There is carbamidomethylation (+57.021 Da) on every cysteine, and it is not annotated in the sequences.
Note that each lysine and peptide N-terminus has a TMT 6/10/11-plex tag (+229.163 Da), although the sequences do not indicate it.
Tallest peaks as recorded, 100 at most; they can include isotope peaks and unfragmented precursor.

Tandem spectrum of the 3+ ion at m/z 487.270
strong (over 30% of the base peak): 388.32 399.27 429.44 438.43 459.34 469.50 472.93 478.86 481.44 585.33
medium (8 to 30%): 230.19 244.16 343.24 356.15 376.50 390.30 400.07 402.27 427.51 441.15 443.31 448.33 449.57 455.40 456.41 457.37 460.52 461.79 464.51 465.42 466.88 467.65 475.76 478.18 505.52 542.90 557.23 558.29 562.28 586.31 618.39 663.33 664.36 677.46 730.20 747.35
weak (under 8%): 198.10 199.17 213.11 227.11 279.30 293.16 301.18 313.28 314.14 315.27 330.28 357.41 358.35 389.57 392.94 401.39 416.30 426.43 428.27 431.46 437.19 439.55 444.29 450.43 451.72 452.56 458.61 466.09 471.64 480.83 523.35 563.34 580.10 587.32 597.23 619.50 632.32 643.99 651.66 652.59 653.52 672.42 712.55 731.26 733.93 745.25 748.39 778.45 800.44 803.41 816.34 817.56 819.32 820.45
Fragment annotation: 562.28 -> y(3); 663.33 -> y(4); 778.45 -> y(5); 438.43 -> y(6)^2; 301.18 -> b(1); 448.33 -> b(2); 585.33 -> b(3); 399.27 -> b(5)^2; 478.18 -> b(7)^2; 542.90 -> b(8)^2; 469.50 -> b(7)-H2O^2; 481.44 -> precursor-H2O^3; 563.34 -> y(3) isotope; 586.31 -> b(3) isotope; 664.36 -> y(4) isotope
Candidates:
1) AFHPDTGEK [high, 99%]
PTMs: only the fixed ones
Molecular formula: C60[13C]8H104N14[15N]2O19
Backbone bonds with an ion: 8 of 8
Precursor neutral mass: 1458.788 Da

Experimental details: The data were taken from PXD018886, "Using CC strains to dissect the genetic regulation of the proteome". Organism(s): Mus musculus. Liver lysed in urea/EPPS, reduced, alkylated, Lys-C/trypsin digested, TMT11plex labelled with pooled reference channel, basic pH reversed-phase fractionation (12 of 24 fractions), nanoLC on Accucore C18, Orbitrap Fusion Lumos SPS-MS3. Protein digestion was performed with trypsin. Acquisition details: instrument Orbitrap Fusion Lumos, fragmentation CID. Expect fragment mass errors of up to 0.5 m/z.